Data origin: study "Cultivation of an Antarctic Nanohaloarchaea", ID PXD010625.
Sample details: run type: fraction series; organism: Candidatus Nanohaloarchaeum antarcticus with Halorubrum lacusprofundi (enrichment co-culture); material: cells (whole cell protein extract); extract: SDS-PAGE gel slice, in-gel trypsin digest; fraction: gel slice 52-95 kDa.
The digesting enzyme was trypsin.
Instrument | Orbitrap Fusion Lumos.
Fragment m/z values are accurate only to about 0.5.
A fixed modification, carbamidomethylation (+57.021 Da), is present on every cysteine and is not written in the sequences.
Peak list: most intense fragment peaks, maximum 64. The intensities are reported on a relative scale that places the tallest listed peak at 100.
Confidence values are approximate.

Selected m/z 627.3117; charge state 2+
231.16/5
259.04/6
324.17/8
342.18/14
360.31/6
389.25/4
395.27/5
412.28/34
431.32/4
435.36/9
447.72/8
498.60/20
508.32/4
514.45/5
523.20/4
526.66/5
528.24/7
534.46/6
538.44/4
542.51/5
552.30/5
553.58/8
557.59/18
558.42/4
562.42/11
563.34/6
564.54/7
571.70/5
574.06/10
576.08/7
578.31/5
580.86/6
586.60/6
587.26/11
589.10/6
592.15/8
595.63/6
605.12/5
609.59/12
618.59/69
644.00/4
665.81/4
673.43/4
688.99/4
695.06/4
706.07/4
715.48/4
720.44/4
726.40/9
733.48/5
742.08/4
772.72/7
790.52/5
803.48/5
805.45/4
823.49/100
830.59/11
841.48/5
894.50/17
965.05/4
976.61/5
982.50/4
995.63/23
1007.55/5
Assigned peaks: y3 = 435.36 | y5 = 726.40 | y6 = 823.49 | y6^2 = 412.28 | y7 = 894.50 | y7^2 = 447.72 | y8 = 995.63 | y8^2 = 498.60 | b2 = 259.04 | b4 = 431.32 | b5 = 528.24 | b8 = 982.50 | y6-H2O = 805.45 | b3-H2O = 342.18 | a2 = 231.16 | precursor-H2O^2 = 618.59
Peptide matches:
* EETAPYKYPR | 0.99
PTMs: none
Formula: C57H84N14O18
Theoretical neutral mass: 1252.6088 Da
Precursor mass error: +0.0 ppm
Matched intensity: 53%
Bonds covered: 6 of 9
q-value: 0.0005
Measured neutral mass: 1252.609 Da
Residues whose order the peaks leave open: Y6-K7, P9-R10